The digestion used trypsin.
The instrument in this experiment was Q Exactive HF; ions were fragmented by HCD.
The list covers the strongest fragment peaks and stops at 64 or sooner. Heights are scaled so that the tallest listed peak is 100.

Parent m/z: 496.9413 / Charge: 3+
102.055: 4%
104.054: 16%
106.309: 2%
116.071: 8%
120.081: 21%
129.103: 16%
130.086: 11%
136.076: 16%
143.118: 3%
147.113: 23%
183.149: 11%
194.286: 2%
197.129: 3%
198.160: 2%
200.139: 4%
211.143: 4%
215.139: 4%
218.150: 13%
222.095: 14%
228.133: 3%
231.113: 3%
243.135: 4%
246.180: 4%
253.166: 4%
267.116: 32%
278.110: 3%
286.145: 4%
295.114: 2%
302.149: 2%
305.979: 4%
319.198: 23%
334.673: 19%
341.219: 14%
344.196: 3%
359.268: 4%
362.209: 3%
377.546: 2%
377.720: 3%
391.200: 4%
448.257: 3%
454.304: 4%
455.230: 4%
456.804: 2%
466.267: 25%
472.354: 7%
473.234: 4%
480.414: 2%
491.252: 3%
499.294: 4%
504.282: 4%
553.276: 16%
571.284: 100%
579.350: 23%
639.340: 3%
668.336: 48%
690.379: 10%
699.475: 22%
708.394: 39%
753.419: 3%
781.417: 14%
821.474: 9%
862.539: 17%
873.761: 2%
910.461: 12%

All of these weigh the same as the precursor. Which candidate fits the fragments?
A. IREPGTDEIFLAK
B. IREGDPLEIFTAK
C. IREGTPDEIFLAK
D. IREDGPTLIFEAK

B, i.e. IREGDPLEIFTAK. The number of matched b and y ions is 2 for A, 13 for B, 2 for C and 7 for D.

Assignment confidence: confident, 99%
Annotation: {"b5": 571.284, "b6": 668.336, "y6": 708.394, "y4": 466.267, "y3": 319.198, "y1": 147.113, "y5": 579.350, "imm F": 120.081, "b6++": 334.673, "y1-H2O": 129.103, "b5-H2O": 553.276, "b7": 781.417, "y2": 218.150, "b8": 910.461, "int. PL-CO": 183.149, "y1-NH3": 130.086, "y6-H2O": 690.379, "y7": 821.474, "y2-H2O": 200.139, "b2-NH3": 253.166, "int. LE": 243.135, "imm E": 102.055, "int. LE-CO": 215.139, "int. PL": 211.143, "b5++": 286.145, "int. IFT-H2O": 344.196, "int. IFT": 362.209, "y4-H2O": 448.257, "int. EIFT": 491.252}